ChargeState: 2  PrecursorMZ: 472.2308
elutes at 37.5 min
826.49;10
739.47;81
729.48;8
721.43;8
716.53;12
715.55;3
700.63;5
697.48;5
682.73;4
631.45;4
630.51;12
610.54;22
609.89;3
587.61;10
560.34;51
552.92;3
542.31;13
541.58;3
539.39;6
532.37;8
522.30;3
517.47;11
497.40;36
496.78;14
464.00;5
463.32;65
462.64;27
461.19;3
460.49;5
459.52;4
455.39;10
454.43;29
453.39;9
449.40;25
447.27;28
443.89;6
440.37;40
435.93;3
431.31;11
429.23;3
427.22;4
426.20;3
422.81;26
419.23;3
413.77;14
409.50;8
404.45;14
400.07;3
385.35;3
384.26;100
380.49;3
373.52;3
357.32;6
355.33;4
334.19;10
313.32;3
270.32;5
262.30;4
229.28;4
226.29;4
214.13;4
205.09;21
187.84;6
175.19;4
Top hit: GM[Oxidation]ELIHEV (99%)
Elemental formula: C40H66N10O14S
Error: -1.1 ppm
Bonds covered: 6 of 7
Neutral mass: 942.447 Da
Labelled peaks: 205.09 b2; 229.28 y2-18; 334.19 b3; 384.26 y3; 385.35 y3 13C; 413.77 b7^2+; 419.23 a4; 429.23 b4-18; 447.27 b4; 463.32 p-18^2+; 497.40 y4; 532.37 a5; 542.31 b5-18; 560.34 b5; 610.54 y5; 697.48 b6; 721.43 y6-18; 739.47 y6; 826.49 b7

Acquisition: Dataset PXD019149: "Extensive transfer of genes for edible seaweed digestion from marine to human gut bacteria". Sample species: Bacteroides thetaiotaomicron. Sample details: strain: 3731. Cleaved with trypsin. Precursors were fragmented using CID; instrument: LTQ Orbitrap Classic. The fragment scans are low resolution (about ±0.5 m/z).